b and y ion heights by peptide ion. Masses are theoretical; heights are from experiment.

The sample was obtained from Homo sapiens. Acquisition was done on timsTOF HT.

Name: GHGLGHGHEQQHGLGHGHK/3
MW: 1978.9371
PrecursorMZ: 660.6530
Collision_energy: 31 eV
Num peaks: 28
195.088 55 b2
252.109 37 b3
365.193 56 b4
421.723 31 y8 2+
441.702 46 b9 2+
535.274 59 y5
559.274 58 b6
614.302 82 y11 2+
638.290 23 b12 2+
648.358 42 y6
666.801 53 b13 2+
682.832 67 y12 2+
705.379 42 y7
711.343 39 y13 2+
723.343 48 b14 2+
751.853 52 b15 2+
779.872 54 y14 2+
808.383 52 y15 2+
820.383 48 b16 2+
842.438 23 y8
848.894 35 b17 2+
864.925 100 y16 2+
882.397 33 b9
893.436 47 y17 2+
970.497 32 y9
1138.514 31 b11
1227.598 29 y11
1502.700 34 b15

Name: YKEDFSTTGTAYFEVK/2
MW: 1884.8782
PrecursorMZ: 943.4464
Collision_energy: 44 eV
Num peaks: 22
246.181 67 y2
292.166 25 b2
421.208 38 b3
522.292 67 y4
536.235 31 b4
683.304 100 b5
685.356 52 y5
756.393 46 y6
770.336 44 b6
857.440 56 y7
871.383 49 b7
914.462 36 y8
972.431 44 b8
1015.509 35 y9
1116.557 52 y10
1130.500 38 b10
1201.537 33 b11
1203.589 36 y11
1350.658 52 y12
1364.600 32 b12
1594.727 29 y14
1640.712 64 b14

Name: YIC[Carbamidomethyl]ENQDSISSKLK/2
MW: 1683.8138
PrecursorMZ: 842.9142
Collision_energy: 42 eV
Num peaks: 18
277.155 74 b2
437.185 30 b3
475.324 65 y4
562.356 100 y5
566.228 60 b4
675.440 36 y6
680.271 67 b5
762.472 69 y7
877.499 39 y8
923.356 95 b7
1005.557 49 y9
1010.388 45 b8
1119.600 69 y10
1210.505 34 b10
1248.643 35 y11
1408.674 43 y12
1425.631 45 b12
1521.758 69 y13

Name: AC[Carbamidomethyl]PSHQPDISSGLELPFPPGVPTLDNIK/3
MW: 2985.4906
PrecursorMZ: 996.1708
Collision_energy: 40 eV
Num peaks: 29
374.240 38 y3
575.827 100 y11 2+
619.267 20 b12 2+
649.361 24 y12 2+
675.809 39 b13 2+
681.277 20 b6
697.888 35 y13 2+
740.330 25 b14 2+
754.430 15 y14 2+
796.872 49 b15 2+
800.451 20 y7
818.951 25 y15 2+
845.399 25 b16 2+
899.520 15 y8
918.933 26 b17 2+
967.459 28 b18 2+
1006.441 24 b9
1015.986 19 b19 2+
1053.594 16 y10
1093.473 16 b10
1094.031 17 b21 2+
1105.091 26 y21 2+
1142.557 24 b22 2+
1150.647 35 y11
1153.618 18 y22 2+
1249.623 11 b24 2+
1297.715 16 y12
1350.611 11 b13
1394.768 12 y13